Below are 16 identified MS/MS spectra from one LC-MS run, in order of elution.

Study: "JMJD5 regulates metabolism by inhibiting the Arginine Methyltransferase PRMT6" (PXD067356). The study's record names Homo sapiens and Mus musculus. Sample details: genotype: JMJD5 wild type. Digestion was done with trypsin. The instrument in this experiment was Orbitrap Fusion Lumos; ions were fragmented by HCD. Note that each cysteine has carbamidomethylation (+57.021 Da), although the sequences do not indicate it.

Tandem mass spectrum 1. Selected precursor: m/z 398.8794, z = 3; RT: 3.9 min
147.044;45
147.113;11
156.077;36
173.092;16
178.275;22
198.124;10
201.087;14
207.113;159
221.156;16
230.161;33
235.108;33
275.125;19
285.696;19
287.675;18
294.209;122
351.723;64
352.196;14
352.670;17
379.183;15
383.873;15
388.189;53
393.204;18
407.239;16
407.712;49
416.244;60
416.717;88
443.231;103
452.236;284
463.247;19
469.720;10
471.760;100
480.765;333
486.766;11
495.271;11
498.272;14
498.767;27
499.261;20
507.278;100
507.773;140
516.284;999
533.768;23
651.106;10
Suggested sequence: YAEEDRRKK
Posterior probability: 99%
Other contenders: none found
Fragment annotation: y_8(2+) = 516.284; y_7(2+) = 480.765; a_2 = 207.113; y_8-NH3(2+) = 507.773; y_4(2+) = 294.209; y_7-H2O(2+) = 471.760; y_8-H2O(2+) = 507.278; y_5(2+) = 351.723; y_6(2+) = 416.244; b_2 = 235.108; y_4-NH3(2+) = 285.696; precursor-NH3(3+) = 393.204; y_6-H2O(2+) = 407.239; AE-CO internal = 173.092; AE internal = 201.087; y_1 = 147.113

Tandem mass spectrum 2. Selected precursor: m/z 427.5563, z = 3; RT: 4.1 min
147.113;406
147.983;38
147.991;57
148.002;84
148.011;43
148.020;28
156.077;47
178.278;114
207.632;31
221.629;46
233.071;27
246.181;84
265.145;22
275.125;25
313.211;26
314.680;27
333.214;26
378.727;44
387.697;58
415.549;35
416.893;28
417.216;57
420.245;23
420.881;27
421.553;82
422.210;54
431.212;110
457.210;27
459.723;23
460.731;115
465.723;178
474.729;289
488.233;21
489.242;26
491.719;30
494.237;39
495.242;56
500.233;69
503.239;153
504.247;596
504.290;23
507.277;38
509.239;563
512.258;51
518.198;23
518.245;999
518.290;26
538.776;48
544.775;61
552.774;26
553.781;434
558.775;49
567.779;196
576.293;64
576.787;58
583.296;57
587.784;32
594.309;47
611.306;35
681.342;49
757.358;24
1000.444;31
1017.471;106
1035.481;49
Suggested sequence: RRESASSSSSVK
Posterior probability: 99%
Other contenders: none found
Fragment annotation: b_10(2+) = 518.245; b_10-H2O(2+) = 509.239; y_11-H2O(2+) = 553.781; y_1 = 147.113; b_9(2+) = 474.729; b_11(2+) = 567.779; b_9-H2O(2+) = 465.723; b_8(2+) = 431.212; b_10-H2O = 1017.471; y_2 = 246.181; precursor-H2O(3+) = 421.553; y_6-H2O = 576.293; b_7(2+) = 387.697; b_5-NH3 = 583.296; b_8-H2O(2+) = 422.210; b_4-NH3 = 512.258; b_11-H2O(2+) = 558.775; b_10 = 1035.481; y_7 = 681.342; y_6 = 594.309; b_3(2+) = 221.629; y_5 = 507.277; b_2 = 313.211; y_3 = 333.214; b_7-NH3 = 757.358; y_4 = 420.245; b_4(2+) = 265.145

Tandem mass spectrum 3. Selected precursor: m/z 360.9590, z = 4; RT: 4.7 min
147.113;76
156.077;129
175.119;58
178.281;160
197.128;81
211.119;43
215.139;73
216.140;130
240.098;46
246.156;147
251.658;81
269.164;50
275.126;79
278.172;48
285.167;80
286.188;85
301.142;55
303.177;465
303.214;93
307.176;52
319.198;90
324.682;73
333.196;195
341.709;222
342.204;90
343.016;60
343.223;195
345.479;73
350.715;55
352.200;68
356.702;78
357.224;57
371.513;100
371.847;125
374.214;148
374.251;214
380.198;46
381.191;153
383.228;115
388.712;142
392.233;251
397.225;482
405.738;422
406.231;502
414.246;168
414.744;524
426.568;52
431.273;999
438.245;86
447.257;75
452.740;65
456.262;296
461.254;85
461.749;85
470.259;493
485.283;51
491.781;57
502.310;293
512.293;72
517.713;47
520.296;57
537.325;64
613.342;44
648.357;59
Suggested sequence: ELRRQQQAGARK
Posterior probability: 99%
Other contenders: none found
Fragment annotation: y_4 = 431.273; b_6(2+) = 406.231; b_7(2+) = 470.259; b_6-H2O(2+) = 397.225; y_5 = 502.310; y_3 = 374.251; b_5-H2O(2+) = 333.196; y_4-NH3 = 414.246; y_4(2+) = 216.140; y_2 = 303.214; b_5(2+) = 342.204; b_7-H2O(2+) = 461.254; b_7-NH3(2+) = 461.749; y_2-NH3 = 286.188; y_5(2+) = 251.658; RQ internal = 285.167; precursor-NH3(4+) = 356.702; y_1 = 147.113; a_2 = 215.139; b_4-H2O = 537.325; y_3-NH3 = 357.224; y_6-NH3(2+) = 307.176; y_5-NH3 = 485.283; b_4-H2O(2+) = 269.164; b_4(2+) = 278.172; y_6-NH3 = 613.342

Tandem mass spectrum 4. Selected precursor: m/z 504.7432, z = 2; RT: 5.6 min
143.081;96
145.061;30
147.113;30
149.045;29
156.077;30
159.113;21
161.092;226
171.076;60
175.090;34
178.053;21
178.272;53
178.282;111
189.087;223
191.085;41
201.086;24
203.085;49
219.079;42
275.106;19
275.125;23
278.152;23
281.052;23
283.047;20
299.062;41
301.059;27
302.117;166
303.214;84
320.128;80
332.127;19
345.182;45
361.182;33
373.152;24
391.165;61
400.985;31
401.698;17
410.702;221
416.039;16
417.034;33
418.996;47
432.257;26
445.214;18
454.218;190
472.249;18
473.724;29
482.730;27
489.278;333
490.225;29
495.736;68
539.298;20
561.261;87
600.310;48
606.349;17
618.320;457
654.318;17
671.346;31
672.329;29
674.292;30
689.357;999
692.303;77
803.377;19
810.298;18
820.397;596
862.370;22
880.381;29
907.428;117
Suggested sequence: TSMAEGERK
Posterior probability: 99%
Other contenders: none found
Fragment annotation: y_6 = 689.357; y_7 = 820.397; y_5 = 618.320; y_4 = 489.278; a_2 = 161.092; b_2 = 189.087; y_7(2+) = 410.702; y_8(2+) = 454.218; b_3-H2O = 302.117; y_8 = 907.428; y_2 = 303.214; b_3 = 320.128; precursor-H2O(2+) = 495.736; b_4 = 391.165; b_2-H2O = 171.076; MA internal = 203.085; y_5-H2O = 600.310; y_6(2+) = 345.182; SM internal = 219.079; SM-CO internal = 191.085; MA-CO internal = 175.090; y_6-H2O = 671.346; y_1 = 147.113; y_6-NH3 = 672.329; y_3 = 432.257; AE internal = 201.086; b_4-H2O = 373.152; b_8 = 862.370; MAE internal = 332.127; y_7-NH3 = 803.377; y_4-NH3 = 472.249; y_8-H2O(2+) = 445.214; y_7-H2O(2+) = 401.698

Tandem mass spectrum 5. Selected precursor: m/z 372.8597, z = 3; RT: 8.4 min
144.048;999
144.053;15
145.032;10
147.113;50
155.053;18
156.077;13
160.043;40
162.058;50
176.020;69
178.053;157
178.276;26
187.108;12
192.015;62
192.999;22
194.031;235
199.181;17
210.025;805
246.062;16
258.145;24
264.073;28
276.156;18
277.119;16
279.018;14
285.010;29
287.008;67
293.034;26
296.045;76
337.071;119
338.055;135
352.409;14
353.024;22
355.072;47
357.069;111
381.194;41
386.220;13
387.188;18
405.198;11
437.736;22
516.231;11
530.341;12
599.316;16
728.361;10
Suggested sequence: NQLRAEEEK
Posterior probability: 90%
Other contenders: none found
Fragment annotation: y_1 = 147.113; y_6(2+) = 381.194; y_2-H2O = 258.145; y_7(2+) = 437.736; y_3-H2O = 387.188; y_2 = 276.156; y_4-H2O = 516.231; y_3 = 405.198

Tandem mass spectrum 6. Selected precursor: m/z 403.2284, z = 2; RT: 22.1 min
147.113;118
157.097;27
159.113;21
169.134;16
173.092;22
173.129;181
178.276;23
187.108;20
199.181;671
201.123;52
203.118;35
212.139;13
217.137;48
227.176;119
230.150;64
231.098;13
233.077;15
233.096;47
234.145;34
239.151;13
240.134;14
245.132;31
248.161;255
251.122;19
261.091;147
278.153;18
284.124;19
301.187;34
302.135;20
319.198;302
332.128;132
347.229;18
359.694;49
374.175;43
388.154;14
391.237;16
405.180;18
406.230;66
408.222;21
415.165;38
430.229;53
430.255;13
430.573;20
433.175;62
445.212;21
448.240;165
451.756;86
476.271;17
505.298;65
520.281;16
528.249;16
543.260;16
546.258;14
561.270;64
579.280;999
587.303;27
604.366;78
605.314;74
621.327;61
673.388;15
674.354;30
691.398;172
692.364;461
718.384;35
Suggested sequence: IIMEATK
Posterior probability: 99%
Other contenders: none found
Fragment annotation: y_5 = 579.280; a_2 = 199.181; y_6 = 692.364; y_3 = 319.198; y_2 = 248.161; y_4 = 448.240; ME internal = 261.091; MEA internal = 332.128; b_2 = 227.176; y_1 = 147.113; y_2-H2O = 230.150; y_5-H2O = 561.270; MEAT internal = 433.175; y_4-H2O = 430.229; IM-CO internal = 217.137; ME-CO internal = 233.096; IME internal = 374.175; y_3-H2O = 301.187; IM internal = 245.132; y_6-H2O = 674.354; AT internal = 173.092; IMEA internal = 445.212; EAT internal = 302.135; EAT-H2O internal = 284.124

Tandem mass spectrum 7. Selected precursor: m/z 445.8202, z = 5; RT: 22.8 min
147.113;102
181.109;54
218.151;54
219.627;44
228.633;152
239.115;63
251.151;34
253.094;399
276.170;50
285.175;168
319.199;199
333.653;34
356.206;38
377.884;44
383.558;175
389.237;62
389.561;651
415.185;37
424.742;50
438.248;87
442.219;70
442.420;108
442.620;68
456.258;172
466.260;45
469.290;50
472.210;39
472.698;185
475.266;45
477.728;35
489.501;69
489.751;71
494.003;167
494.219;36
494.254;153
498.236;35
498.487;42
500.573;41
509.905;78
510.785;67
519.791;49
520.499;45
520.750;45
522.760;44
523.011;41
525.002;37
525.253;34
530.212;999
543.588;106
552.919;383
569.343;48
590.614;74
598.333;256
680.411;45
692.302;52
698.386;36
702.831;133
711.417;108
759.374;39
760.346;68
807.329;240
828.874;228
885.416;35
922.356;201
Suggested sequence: HDQREYDDQRALEIHTAK
Posterior probability: 99%
Other contenders: none found
Fragment annotation: b_8(2+) = 530.212; y_10(3+) = 389.561; b_2 = 253.094; b_13(3+) = 552.919; b_13(2+) = 828.874; y_3 = 319.199; b_7(2+) = 472.698; y_4 = 456.258; y_5(2+) = 285.175; y_4(2+) = 228.633; precursor-NH3(5+) = 442.420; y_1 = 147.113; y_4-H2O = 438.248; b_12(3+) = 509.905; b_14(3+) = 590.614; precursor-H2O(5+) = 442.219; precursor-NH3(5+) M+1 = 442.620; HT internal = 239.115; y_2 = 218.151; y_5-H2O(2+) = 276.170; QRAL internal = 469.290; y_5 = 569.343; y_4-H2O(2+) = 219.627; b_11(3+) = 472.210; QRA internal = 356.206; b_6(2+) = 415.185; y_6 = 698.386; b_14(2+) = 885.416; IH internal = 251.151; b_5(2+) = 333.653

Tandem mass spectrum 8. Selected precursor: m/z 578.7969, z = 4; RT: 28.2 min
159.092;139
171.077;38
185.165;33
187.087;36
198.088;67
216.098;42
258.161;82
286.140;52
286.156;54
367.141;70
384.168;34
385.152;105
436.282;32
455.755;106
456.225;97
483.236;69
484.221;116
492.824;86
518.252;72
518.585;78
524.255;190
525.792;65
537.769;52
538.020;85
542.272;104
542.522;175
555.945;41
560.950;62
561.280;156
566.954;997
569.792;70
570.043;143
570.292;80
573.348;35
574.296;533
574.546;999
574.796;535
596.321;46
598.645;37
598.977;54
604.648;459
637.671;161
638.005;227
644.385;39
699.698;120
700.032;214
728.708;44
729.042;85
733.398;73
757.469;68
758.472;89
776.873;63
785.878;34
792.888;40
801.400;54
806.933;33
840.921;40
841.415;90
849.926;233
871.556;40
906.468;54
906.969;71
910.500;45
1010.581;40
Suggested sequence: QSWVLPGEEANSRFRHRDK
Posterior probability: 90%
Other contenders: none found
Fragment annotation: precursor-NH3(4+) = 574.546; y_14(3+) = 566.954; precursor-NH3(4+) M+1 = 574.796; precursor-H2O(4+) = 574.296; y_15(3+) = 604.648; y_14(2+) = 849.926; y_16(3+) M+1 = 638.005; y_17(3+) M+1 = 700.032; y_16(3+) = 637.671; imm(W) = 159.092; y_17(3+) = 699.698; b_4-NH3 = 484.221; b_3-NH3 = 385.152; y_14-NH3(2+) = 841.415; y_18(3+) M+1 = 729.042; WV-CO internal = 258.161; y_15(2+) M+1 = 906.969; b_4-H2O = 483.236; b_2-H2O = 198.088; y_15(2+) = 906.468; WV internal = 286.156; b_5-H2O = 596.321; y_18(3+) = 728.708; b_2 = 216.098; y_14-H2O(2+) = 840.921; b_3-H2O = 384.168

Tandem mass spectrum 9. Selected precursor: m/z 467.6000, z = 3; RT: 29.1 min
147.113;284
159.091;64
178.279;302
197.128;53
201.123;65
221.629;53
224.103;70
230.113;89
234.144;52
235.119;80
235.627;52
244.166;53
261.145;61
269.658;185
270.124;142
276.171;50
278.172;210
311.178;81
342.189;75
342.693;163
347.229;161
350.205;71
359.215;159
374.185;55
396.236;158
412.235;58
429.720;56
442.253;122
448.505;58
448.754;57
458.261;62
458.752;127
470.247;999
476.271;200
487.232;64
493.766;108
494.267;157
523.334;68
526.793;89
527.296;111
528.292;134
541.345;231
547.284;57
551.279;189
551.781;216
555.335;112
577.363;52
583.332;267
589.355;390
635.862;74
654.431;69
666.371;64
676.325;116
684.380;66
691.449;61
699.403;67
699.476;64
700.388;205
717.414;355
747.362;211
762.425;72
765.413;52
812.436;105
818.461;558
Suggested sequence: ARNQITQLESLK
Posterior probability: 99%
Other contenders: none found
Fragment annotation: b_4 = 470.247; y_7 = 818.461; y_5 = 589.355; y_6 = 717.414; y_1 = 147.113; b_5 = 583.332; y_6-NH3 = 700.388; y_4 = 476.271; b_6(2+) = 342.693; y_3 = 347.229; y_6(2+) = 359.215; a_4 = 442.253; a_5 = 555.335; b_7 = 812.436; TQ internal = 230.113; b_3 = 342.189; y_6-H2O(2+) = 350.205; y_6-H2O = 699.403; b_6 = 684.380; SL internal = 201.123; b_6-H2O = 666.371; y_4-H2O = 458.261; b_4(2+) = 235.627

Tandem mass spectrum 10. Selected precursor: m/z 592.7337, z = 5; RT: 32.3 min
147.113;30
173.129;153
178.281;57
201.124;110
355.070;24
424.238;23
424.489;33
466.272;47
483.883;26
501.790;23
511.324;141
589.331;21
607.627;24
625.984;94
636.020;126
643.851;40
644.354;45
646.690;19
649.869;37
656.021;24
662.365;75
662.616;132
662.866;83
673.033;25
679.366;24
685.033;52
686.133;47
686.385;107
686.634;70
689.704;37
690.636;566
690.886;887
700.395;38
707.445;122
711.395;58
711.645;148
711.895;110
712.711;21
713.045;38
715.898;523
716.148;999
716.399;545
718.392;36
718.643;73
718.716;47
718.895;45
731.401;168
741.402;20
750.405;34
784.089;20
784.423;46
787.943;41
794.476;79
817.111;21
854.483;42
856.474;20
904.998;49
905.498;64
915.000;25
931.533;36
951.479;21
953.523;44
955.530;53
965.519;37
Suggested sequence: VTLTRGGLQQPPHLPAGPHAHSPVPPGIK
Posterior probability: 90%
Other contenders: none found
Fragment annotation: y_15(2+) = 731.401; a_2 = 173.129; y_5 = 511.324; y_19(3+) = 636.020; y_7 = 707.445; b_2 = 201.124; y_8 = 794.476; y_18(2+) M+1 = 905.498; y_18(2+) = 904.998; y_9(2+) = 466.272; b_23(3+) M+1 = 784.423; y_19(2+) = 953.523; y_16(2+) = 787.943; y_9 = 931.533; y_1 = 147.113; y_10(2+) = 501.790; precursor-NH3(5+) = 589.331; b_24(3+) = 817.111; y_17(2+) = 856.474; b_23(3+) = 784.089

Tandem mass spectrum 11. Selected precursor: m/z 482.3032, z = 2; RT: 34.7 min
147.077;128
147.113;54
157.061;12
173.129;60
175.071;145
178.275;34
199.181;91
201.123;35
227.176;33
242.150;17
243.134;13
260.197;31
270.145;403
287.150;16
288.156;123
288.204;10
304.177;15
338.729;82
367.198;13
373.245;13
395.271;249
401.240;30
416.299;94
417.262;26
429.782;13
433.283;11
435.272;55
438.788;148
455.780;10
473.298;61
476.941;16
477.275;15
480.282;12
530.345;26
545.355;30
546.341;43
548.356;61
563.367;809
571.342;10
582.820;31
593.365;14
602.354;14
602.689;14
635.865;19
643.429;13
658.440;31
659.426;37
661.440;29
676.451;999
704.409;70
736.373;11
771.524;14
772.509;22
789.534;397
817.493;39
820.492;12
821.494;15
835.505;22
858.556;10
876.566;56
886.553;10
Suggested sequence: SSLLFRLK
Posterior probability: 99%
Other contenders: none found
Fragment annotation: y_5 = 676.451; y_4 = 563.367; b_3-H2O = 270.145; y_6 = 789.534; y_6(2+) = 395.271; y_7(2+) = 438.788; b_2 = 175.071; a_2 = 147.077; b_3 = 288.156; y_3 = 416.299; LL-CO internal = 199.181; y_5(2+) = 338.729; b_6 = 704.409; precursor-H2O(2+) = 473.298; SL-CO internal = 173.129; y_7 = 876.566; y_1 = 147.113; y_4-NH3 = 546.341; b_7 = 817.493; y_5-NH3 = 659.426; SL internal = 201.123; LL internal = 227.176; y_2 = 260.197; y_4-H2O = 545.355; b_4 = 401.240; LLFR internal = 530.345; LFR internal = 417.262; y_6-NH3 = 772.509; FR internal = 304.177; a_4 = 373.245; y_7-H2O(2+) = 429.782; b_2-H2O = 157.061; y_7-H2O = 858.556

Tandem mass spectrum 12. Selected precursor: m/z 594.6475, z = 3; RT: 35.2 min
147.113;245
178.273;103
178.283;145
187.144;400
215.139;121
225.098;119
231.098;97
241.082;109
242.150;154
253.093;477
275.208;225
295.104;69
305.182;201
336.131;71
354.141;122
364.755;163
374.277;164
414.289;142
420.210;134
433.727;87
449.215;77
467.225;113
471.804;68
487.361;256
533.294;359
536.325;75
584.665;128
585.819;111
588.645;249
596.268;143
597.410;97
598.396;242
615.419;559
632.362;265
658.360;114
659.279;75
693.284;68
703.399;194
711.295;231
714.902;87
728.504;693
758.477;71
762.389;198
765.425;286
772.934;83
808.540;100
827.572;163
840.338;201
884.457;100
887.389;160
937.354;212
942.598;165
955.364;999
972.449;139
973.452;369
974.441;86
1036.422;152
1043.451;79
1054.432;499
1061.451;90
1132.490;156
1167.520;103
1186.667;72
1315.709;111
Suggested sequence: DHTLEDEDVIQIVKK
Posterior probability: 98%
Other contenders: none found
Fragment annotation: b_8 = 955.364; y_6 = 728.504; y_5 = 615.419; b_9 = 1054.432; b_2 = 253.093; TL-CO internal = 187.144; y_13(2+) = 765.425; y_4 = 487.361; precursor-H2O(3+) = 588.645; y_1 = 147.113; y_5-NH3 = 598.396; b_6 = 711.295; y_2 = 275.208; b_8-H2O = 937.354; b_7 = 840.338; y_8 = 942.598; y_3 = 374.277; y_6(2+) = 364.755; y_7 = 827.572; IQ internal = 242.150; b_9-H2O = 1036.422; b_5 = 596.268; y_7(2+) = 414.289; b_3 = 354.141; TL internal = 215.139; a_2 = 225.098; y_11(2+) = 658.360; b_4 = 467.225; y_11 = 1315.709; b_10 = 1167.520; y_12(2+) = 714.902; b_4-H2O = 449.215; y_9(2+) = 536.325; y_10 = 1186.667; b_3-H2O = 336.131; b_6-H2O = 693.284; y_8(2+) = 471.804

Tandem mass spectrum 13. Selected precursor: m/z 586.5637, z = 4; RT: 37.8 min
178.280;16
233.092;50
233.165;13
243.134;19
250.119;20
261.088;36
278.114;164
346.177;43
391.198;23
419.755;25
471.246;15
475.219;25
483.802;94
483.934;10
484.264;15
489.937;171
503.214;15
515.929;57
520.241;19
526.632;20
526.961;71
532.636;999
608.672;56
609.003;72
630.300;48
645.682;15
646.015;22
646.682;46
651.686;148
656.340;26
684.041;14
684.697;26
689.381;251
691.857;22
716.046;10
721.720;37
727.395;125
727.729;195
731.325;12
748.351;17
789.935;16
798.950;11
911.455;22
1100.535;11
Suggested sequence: YNIELDPRFNDILGRHSRK
Posterior probability: 90%
Other contenders: none found
Fragment annotation: y_13(3+) = 532.636; y_17(3+) = 689.381; y_18(3+) M+1 = 727.729; b_2 = 278.114; y_16(3+) = 651.686; y_18(3+) = 727.395; y_8(2+) = 483.802; y_15(3+) M+1 = 609.003; y_15(3+) = 608.672; PRFND internal = 630.300; b_2-NH3 = 261.088; b_3 = 391.198; a_2 = 250.119; b_4 = 520.241; IE internal = 243.134; b_6 = 748.351; y_13-NH3(2+) = 789.935; IELD internal = 471.246; b_4-NH3 = 503.214; b_6-NH3 = 731.325

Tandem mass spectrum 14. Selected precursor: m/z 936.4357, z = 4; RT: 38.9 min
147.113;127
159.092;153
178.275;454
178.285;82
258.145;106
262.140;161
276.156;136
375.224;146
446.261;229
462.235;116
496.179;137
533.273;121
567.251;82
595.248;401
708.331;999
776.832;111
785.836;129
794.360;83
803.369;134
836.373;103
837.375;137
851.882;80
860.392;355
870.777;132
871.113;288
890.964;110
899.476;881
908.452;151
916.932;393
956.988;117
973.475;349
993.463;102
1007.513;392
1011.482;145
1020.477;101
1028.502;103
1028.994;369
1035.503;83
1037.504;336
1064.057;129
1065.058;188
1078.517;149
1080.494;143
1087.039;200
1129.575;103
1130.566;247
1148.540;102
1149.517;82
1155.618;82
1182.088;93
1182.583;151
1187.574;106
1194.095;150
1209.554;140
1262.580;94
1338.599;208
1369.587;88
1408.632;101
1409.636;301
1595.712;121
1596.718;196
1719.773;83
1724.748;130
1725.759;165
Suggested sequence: NDEHVLPSTSSSDNSVQLLNTNQNHYECIALDK
Posterior probability: 99%
Other contenders: none found
Fragment annotation: b_6 = 708.331; b_5 = 595.248; y_15(2+) = 916.932; y_17-NH3(2+) = 1028.994; y_14(2+) = 860.392; y_16(2+) = 973.475; y_17(2+) = 1037.504; y_4 = 446.261; y_18(2+) = 1087.039; y_2 = 262.140; y_18-NH3(2+) = 1078.517; y_3 = 375.224; y_8 = 1011.482; b_10 = 1080.494; b_4 = 496.179; y_13(2+) = 803.369; b_15(2+) = 785.836; y_1 = 147.113; b_15-H2O(2+) = 776.832; y_20(2+) = 1187.574; y_17-H2O(2+) = 1028.502; b_9 = 993.463; y_9 = 1148.540; y_10 = 1262.580; b_13 = 1369.587; y_14 = 1719.773; y_13-H2O(2+) = 794.360; a_5 = 567.251; b_11-H2O = 1149.517; y_14-NH3(2+) = 851.882

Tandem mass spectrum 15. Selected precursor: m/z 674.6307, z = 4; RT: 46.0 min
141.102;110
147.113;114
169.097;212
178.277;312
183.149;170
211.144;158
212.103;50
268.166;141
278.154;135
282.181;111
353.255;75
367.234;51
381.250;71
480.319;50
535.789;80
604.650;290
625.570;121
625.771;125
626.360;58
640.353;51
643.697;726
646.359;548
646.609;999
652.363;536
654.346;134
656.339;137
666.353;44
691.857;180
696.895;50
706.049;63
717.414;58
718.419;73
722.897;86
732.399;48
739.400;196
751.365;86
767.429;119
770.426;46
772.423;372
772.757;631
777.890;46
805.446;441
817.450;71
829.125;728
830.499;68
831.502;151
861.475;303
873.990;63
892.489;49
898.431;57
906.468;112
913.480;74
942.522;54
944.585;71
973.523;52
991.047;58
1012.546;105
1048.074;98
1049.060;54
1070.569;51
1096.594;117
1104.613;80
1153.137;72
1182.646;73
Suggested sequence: LPAVVTADLRLNEPRYATLPNIMK
Posterior probability: 90%
Other contenders: none found
Fragment annotation: y_23(4+) M+1 = 646.609; y_22(3+) = 829.125; y_16(3+) = 643.697; y_20(3+) M+1 = 772.757; y_23(4+) = 646.359; y_11(2+) = 652.363; y_21(3+) = 805.446; y_20(3+) = 772.423; y_23(3+) = 861.475; PA internal = 169.097; y_19(3+) = 739.400; a_2 = 183.149; b_2 = 211.144; PAV internal = 268.166; y_2 = 278.154; b_8 = 767.429; y_1 = 147.113; b_3 = 282.181; PA-CO internal = 141.102; a_4 = 353.255; b_21(2+) = 1153.137; b_4 = 381.250; b_18(2+) = 991.047; y_18-H2O(2+) = 1049.060; PAVV internal = 367.234; b_5 = 480.319; PN internal = 212.103; b_13(2+) = 696.895

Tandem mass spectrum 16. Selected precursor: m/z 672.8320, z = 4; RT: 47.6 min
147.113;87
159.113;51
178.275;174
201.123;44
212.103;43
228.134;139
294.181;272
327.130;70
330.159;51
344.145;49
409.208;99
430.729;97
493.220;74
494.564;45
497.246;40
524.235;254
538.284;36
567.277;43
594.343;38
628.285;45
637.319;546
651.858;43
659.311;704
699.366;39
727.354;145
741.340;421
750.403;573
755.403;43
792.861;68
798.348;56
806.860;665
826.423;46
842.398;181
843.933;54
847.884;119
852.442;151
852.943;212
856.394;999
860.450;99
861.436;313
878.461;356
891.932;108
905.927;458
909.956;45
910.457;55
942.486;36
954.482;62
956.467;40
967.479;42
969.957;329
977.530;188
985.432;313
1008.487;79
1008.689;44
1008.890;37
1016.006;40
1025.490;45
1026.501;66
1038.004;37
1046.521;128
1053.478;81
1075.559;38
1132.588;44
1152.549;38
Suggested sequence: SVRNSDPNDPNREMVVQLLDDFK
Posterior probability: 99%
Other contenders: none found
Fragment annotation: b_15(2+) = 856.394; b_6 = 659.311; b_14(2+) = 806.860; y_6 = 750.403; y_5 = 637.319; b_16(2+) = 905.927; b_13(2+) = 741.340; y_7 = 878.461; b_17(2+) = 969.957; y_7-NH3 = 861.436; b_9 = 985.432; y_2 = 294.181; y_4 = 524.235; y_14(2+) M+1 = 852.943; y_8 = 977.530; y_14(2+) = 852.442; PNREMV internal = 727.354; VQ internal = 228.134; b_15-NH3(2+) = 847.884; y_7-H2O = 860.450; y_3 = 409.208; y_7-H2O(2+) = 430.729; y_1 = 147.113; b_9(2+) = 493.220; DPN internal = 327.130; b_18(2+) = 1026.501; b_14-NH3(2+) = 798.348; y_15(2+) M+1 = 910.457; y_14-NH3(2+) = 843.933; b_6(2+) = 330.159; a_2 = 159.113; LDD internal = 344.145; b_13(3+) = 494.564; y_15(2+) = 909.956; PNREM internal = 628.285; PN internal = 212.103; PNRE internal = 497.246